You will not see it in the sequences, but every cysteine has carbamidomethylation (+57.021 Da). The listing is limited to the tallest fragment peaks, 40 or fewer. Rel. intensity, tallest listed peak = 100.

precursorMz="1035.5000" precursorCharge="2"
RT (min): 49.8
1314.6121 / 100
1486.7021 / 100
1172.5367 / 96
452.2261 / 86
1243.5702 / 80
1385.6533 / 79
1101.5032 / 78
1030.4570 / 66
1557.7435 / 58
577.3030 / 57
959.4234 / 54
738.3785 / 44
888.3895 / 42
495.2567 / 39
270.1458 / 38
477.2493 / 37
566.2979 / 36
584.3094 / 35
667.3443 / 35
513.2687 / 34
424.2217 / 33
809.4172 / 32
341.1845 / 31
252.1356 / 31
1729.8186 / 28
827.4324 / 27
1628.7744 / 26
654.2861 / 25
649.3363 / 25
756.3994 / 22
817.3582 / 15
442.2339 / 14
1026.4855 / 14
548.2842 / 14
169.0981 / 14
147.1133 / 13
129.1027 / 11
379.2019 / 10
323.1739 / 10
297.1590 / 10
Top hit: PATATAATAAAAAAAAYSDGYGR - 99%
Modified residues: none
Calculated monoisotopic mass: 2068.9814 Da
Precursor mass error: +2.0 ppm
Matched intensity: 89%
Protein: RNA binding protein fox-1 homolog 2 (RBFOX2, O43251)
Residues: 333-355
Species: Homo sapiens
Measured neutral mass: 2068.985 Da
Order not shown by the fragments: P1-A2, S18-D19, G20-R23
Identified fragments:
* 452.2261 = y4
* 654.2861 = y6
* 817.3582 = y7
* 888.3895 = y8
* 959.4234 = y9
* 1030.4570 = y10
* 1101.5032 = y11
* 1172.5367 = y12
* 1243.5702 = y13
* 1314.6121 = y14
* 1385.6533 = y15
* 1486.7021 = y16
* 1557.7435 = y17
* 1628.7744 = y18
* 1729.8186 = y19
* 169.0981 = b2
* 270.1458 = b3
* 341.1845 = b4
* 442.2339 = b5
* 513.2687 = b6
* 584.3094 = b7
* 756.3994 = b9
* 827.4324 = b10
* 252.1356 = b3-H2O
* 323.1739 = b4-H2O
* 424.2217 = b5-H2O
* 495.2567 = b6-H2O
* 566.2979 = b7-H2O
* 667.3443 = b8-H2O
* 738.3785 = b9-H2O
* 809.4172 = b10-H2O
* 1026.4855 = parent-H2O++

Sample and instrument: The sample was obtained from Homo sapiens. How were the ions fragmented? By HCD.